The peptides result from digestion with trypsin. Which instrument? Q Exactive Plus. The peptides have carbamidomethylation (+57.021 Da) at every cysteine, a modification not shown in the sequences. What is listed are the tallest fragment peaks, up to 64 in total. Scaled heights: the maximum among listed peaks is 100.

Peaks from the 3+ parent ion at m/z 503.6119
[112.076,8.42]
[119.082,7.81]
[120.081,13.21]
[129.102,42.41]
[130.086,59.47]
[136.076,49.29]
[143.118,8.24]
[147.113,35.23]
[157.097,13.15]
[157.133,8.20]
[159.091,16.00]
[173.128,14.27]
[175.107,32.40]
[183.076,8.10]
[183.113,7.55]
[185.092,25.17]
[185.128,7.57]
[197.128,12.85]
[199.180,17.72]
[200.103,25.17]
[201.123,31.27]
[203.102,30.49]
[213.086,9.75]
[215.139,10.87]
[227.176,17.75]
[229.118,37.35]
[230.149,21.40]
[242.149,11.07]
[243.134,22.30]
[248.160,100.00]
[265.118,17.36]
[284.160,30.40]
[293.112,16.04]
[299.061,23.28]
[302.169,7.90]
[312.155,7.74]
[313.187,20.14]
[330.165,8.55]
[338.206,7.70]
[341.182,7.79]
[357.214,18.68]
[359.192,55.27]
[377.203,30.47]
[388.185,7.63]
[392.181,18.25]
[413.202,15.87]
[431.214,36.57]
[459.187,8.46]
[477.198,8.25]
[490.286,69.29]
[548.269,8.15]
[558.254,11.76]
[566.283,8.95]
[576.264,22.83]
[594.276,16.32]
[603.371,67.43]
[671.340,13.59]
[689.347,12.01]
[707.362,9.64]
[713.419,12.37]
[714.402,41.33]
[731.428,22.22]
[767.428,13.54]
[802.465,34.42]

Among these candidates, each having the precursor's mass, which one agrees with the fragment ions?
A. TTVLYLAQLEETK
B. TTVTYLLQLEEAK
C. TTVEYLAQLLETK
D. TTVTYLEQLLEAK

Candidate C. Totals of matched b and y ions: 5 for A, 5 for B, 12 for C and 4 for D.

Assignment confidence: 0.99
Annotated peaks:
y1-H2O+	129.102
y1-NH3+	130.086
Y immonium	136.076
y1+	147.113
int(LA-CO)	157.133
int(TV-CO)	173.128
a2+	175.107
int(TV-H2O)	183.113
b2-H2O+	185.092
int(LA)	185.128
int(LL-CO)	199.180
int(AQ)	200.103
int(TV)	201.123
b2+	203.102
int(LE-CO)	215.139
int(LL)	227.176
int(VE)	229.118
y2-H2O+	230.149
int(QL)	242.149
int(LE)	243.134
y2+	248.160
int(EY-CO)	265.118
b3-H2O+	284.160
int(EY)	293.112
b3+	302.169
int(TVE-H2O)	312.155
int(LAQ)	313.187
int(TVE)	330.165
y6-H2O++	357.214
y3-H2O+	359.192
y3+	377.203
int(VEY)	392.181
b4-H2O+	413.202
b4+	431.214
y4+	490.286
a5+	566.283
b5-H2O+	576.264
b5+	594.276
y5+	603.371
b6-H2O+	689.347
b6+	707.362
y6-H2O+	713.419
y6-NH3+	714.402
y6+	731.428
y7+	802.465